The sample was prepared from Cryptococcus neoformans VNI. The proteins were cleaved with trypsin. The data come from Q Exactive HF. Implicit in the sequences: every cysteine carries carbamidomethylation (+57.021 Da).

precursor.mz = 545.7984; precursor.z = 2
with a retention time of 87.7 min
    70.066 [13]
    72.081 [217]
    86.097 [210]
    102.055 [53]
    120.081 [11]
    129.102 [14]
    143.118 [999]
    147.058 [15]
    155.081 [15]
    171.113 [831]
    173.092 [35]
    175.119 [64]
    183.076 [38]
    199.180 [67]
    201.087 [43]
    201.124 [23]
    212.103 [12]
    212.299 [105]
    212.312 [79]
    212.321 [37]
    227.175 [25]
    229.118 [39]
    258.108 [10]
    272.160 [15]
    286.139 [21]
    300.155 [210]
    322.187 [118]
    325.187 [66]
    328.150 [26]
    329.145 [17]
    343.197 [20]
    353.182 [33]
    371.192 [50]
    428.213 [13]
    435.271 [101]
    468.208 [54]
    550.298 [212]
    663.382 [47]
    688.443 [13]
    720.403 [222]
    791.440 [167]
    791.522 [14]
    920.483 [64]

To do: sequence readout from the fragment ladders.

Precursor at m/z 545.7984 and 2+, hence neutral mass 1089.582 Da.

y series, C-terminal end first, starting from the mass of water plus a proton (19.018):
y1 175.119: +156.101 = R
y2 322.187: +147.068 = F
y3 435.271: +113.084 = L/I
y4 550.298: +115.027 = D
y5 663.382: +113.084 = L/I
y6 720.403: +57.021 = G
y7 791.440: +71.037 = A
y8 920.483: +129.043 = E
Spacing between the final y ion and MH+: 170.11 = possibly A + V, or G + L/I (order not shown)

Reading from the N-terminal end, the b series starts at a proton (1.007):
b2 171.113: +170.106 = possibly A + V, or G + L/I (order not shown)
b3 300.155: +129.042 = E
b4 371.192: +71.037 = A
b5 428.213: +57.021 = G

Result: [170.106 Da]EAGLDLFR, incomplete where a mass is shown. Any L could be I.

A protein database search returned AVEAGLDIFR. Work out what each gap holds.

- AV: calculated 170.106, observed 170.106
The whole peptide comes to 1089.582 Da, against 1089.582 measured.

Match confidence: confident, 99%
Peak identities:
  72.081 imm(V)
  86.097 imm(L/I)
  102.055 imm(E)
  120.081 imm(F)
  143.118 a2
  171.113 b2
  173.092 internal EA-28
  175.119 y1
  183.076 internal EA-18
  201.087 internal EA
  201.124 internal VE-28
  229.118 internal VE
  258.108 internal EAG
  272.160 a3
  286.139 internal GLD
  300.155 b3
  322.187 y2
  343.197 a4
  353.182 b4-18
  371.192 b4
  428.213 b5
  435.271 y3
  550.298 y4
  663.382 y5
  720.403 y6
  791.440 y7
  920.483 y8